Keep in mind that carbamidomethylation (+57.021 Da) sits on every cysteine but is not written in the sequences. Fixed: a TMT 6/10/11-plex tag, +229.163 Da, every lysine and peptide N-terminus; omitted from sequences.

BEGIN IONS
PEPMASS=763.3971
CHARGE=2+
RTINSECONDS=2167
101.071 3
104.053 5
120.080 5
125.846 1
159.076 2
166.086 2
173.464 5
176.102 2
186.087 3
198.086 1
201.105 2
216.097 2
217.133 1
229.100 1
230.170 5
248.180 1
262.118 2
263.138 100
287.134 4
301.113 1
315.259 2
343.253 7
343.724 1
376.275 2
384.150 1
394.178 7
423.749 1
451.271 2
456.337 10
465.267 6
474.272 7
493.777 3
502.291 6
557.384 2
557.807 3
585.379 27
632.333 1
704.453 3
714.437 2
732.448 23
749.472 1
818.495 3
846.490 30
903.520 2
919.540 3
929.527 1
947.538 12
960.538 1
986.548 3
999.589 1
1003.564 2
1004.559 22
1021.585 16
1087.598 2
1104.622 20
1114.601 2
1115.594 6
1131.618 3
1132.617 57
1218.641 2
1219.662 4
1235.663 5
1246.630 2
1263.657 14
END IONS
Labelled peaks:
y1 +F 166.09
y2 +P 263.14
y3 +M 394.18
b1 +L 343.25
b2 +L 456.34
b3 +E 585.38
b4 +F 732.45
b5 +N 846.49
b6 +T 947.54
b7 +G 1004.56
b8 +Q 1132.62
b9 +M 1263.66
b4-18 714.44
b6-18 929.53
b7-18 986.55
b8-18 1114.60
b8-17 1115.59
b9-17 1246.63
a1 315.26
a3 557.38
a4 704.45
a5 818.50
a6 919.54
a8 1104.62
a9 1235.66
TG internal 159.08
GQ internal 186.09
NT-18 internal 198.09
MP-28 internal 201.11
NT internal 216.10
MP internal 229.10
FN internal 262.12
TGQ internal 287.13
immonium Q 101.07
immonium M 104.05
immonium F 120.08
intact tag 230.17
First choice: LLEFNTGQMPF
Posterior probability: 99%
Other candidates: none close
Precursor error: -3.5 ppm
Explained intensity: 84%
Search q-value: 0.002
Protein match: glycine--tRNA ligase (CTHT_0023340, G0S4S3)
Residues: 233-243
Neutral mass: 1524.780 Da
Order taken from the database: none

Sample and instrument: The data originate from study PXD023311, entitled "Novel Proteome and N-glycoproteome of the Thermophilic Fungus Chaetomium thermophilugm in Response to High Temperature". In terms of species, the sample is from Thermochaetoides thermophila. Recorded for this sample: strain: CGMCC 3.17990; material: mycelium; medium: CCM medium; time: 3 days growth; temperature: 30, 50 and 55 °C mixed in one TMT set; fraction: 12. Protein cleavage by trypsin. Spectra were recorded on Q Exactive Plus using HCD fragmentation.